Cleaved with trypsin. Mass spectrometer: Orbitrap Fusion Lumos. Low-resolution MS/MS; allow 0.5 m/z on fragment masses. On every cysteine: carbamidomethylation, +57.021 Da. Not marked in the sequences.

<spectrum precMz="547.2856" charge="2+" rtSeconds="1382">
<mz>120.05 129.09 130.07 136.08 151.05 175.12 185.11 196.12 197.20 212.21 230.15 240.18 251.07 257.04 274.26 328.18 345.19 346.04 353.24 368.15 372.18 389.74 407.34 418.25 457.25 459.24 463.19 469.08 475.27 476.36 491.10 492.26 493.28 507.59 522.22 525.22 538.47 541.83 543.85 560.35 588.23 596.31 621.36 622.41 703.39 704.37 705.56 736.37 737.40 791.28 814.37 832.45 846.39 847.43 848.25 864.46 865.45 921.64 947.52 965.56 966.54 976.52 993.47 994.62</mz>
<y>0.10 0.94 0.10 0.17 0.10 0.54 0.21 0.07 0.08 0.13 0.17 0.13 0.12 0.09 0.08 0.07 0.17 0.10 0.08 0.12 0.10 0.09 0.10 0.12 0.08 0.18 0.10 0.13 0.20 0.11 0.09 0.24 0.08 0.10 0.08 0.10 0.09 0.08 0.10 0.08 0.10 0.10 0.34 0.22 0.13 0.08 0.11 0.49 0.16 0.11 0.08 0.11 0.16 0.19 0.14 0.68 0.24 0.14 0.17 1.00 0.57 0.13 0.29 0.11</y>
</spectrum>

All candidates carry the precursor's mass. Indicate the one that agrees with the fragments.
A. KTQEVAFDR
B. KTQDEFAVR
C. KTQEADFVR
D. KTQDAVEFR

B; KTQDEFAVR. Count the b and y ions that match: 5 for A, 9 for B, 6 for C and 7 for D.

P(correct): 99%
Peak identities:
120.05  immonium F
175.12  y1+
212.21  b2-H2O+
230.15  b2+
274.26  y2+
328.18  y3-NH3+
345.19  y3+
475.27  y4-NH3+
492.26  y4+
493.28  y4+ M+1
538.47  precursor-H2O++
621.36  y5+
736.37  y6+
737.40  y6+ M+1
846.39  y7-H2O+
847.43  y7-NH3+
864.46  y7+
865.45  y7+ M+1
965.56  y8+
966.54  y8+ M+1